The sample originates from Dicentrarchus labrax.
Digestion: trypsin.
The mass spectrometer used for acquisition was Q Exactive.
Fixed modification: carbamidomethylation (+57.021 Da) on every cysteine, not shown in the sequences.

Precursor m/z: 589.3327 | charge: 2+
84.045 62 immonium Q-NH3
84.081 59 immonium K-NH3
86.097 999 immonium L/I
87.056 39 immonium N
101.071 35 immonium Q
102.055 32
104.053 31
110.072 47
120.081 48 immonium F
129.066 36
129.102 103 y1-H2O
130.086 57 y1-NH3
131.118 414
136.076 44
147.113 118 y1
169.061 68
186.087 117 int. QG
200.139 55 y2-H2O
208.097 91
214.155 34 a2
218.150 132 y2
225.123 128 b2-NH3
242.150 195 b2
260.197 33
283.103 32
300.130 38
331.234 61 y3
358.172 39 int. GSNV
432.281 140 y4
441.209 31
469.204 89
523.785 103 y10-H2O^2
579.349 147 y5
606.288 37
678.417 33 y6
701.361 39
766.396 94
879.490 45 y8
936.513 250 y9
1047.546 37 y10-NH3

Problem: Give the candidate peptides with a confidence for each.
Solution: LQGSNVFTIAK - high, 99%

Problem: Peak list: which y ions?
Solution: y1, y2, y3, y4, y5, y6, y8 and y9.